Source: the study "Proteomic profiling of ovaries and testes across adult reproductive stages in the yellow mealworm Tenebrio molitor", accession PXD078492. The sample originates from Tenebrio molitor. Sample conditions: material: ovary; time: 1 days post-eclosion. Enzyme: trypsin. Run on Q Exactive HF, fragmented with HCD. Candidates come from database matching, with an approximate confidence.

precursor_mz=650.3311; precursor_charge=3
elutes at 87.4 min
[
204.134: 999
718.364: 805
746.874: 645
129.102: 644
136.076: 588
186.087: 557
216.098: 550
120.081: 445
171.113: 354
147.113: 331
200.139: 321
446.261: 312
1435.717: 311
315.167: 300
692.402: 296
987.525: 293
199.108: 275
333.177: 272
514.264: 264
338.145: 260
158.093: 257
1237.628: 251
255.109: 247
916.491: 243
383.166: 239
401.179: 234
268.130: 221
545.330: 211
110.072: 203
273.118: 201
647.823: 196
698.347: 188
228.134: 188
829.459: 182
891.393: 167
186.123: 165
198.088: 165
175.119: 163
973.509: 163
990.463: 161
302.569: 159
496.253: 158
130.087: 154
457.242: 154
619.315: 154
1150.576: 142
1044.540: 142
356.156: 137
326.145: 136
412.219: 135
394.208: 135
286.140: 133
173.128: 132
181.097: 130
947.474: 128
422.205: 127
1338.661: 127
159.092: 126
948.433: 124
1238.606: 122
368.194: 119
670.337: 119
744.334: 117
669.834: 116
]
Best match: [+57.0215]-AGTNLPTSYASHFVLEGK - 70%
Peaks accounted for:
y1 147.113
y2 204.134
y3 333.177
y4 446.261
y5 545.330
y6 692.402
y7 829.459
y8 916.491
y9 987.525
y11 1237.628
y11++ 619.315
y12 1338.661
y12++ 669.834
y13 1435.717
y13++ 718.364
b2 186.087
b4 401.179
b5 514.264
y1-H2O 129.102
y1-NH3 130.087
y2-H2O 186.123
y3-H2O 315.167
b4-H2O 383.166
b5-H2O 496.253
a2 158.093
int(PT-CO) 171.113
int(PT-H2O) 181.097
int(TN-H2O) 198.088
int(PT) 199.108
int(NL-CO) 200.139
int(TN) 216.098
int(NL) 228.134
int(GTN-H2O) 255.109
int(PTS-H2O) 268.130
int(GTN) 273.118
int(PTS) 286.140
immonium H 110.072
immonium F 120.081
immonium Y 136.076
y12++ iso1 670.337